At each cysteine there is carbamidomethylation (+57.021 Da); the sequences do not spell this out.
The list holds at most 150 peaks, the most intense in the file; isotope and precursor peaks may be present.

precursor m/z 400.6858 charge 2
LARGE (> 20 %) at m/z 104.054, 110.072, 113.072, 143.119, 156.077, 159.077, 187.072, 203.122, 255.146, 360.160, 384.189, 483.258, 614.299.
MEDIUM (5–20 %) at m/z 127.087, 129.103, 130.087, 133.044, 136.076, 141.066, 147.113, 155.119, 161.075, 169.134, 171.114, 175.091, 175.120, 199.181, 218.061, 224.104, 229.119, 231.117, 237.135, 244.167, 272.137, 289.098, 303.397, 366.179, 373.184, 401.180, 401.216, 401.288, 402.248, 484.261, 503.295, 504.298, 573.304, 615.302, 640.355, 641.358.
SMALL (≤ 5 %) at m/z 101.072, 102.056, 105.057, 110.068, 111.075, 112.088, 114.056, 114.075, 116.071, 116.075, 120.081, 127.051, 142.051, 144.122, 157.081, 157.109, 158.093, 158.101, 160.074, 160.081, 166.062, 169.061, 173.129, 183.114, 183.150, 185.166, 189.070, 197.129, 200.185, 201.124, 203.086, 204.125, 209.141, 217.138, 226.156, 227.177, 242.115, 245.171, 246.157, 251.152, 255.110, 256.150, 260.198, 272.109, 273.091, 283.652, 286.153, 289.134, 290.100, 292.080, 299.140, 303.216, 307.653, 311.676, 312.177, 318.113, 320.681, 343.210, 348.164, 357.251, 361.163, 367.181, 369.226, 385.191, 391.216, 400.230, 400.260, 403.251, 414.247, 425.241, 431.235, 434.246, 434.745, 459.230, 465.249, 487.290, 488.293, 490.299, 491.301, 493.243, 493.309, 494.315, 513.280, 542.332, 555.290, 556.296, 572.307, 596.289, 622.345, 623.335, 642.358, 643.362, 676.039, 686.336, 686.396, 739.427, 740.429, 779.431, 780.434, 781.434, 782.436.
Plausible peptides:
1. DAMVEVH (prob. 95%)
Mods: none
Precursor mass error: +4.5 ppm
Backbone bonds with an ion: 5 of 6
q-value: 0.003
Order taken from the database: D1-A2
Fragment ions: y1 +H (156.08), y2 +V (255.15), y3 +E (384.19), y4 +V (483.26), y5 +M (614.30), y5^2 (307.65), b2 +DA (187.07), b3 +M (318.11), y2-H2O (237.14), y3-H2O (366.18), y4-H2O (465.25), y5-H2O (596.29), b2-H2O (169.06), a2 (159.08), AM-CO internal (175.09), VE-CO internal (201.12), AM internal (203.09), MV-CO internal (203.12), VE internal (229.12), MV internal (231.12), MVE internal (360.16), MVEV internal (459.23), E immonium (102.06), M immonium (104.05), H immonium (110.07), M immonium 13C (105.06), H immonium 13C (111.08), y1 13C (157.08), a2 13C (160.08), MV-CO internal 13C (204.13), y2 13C (256.15), MVE internal 13C (361.16), y3-H2O 13C (367.18), y3 13C (385.19), y4 13C (484.26), y5 13C (615.30)

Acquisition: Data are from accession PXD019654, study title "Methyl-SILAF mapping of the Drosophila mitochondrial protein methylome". The sample derives from Drosophila melanogaster. The digest was prepared with trypsin. Fragmentation method: HCD.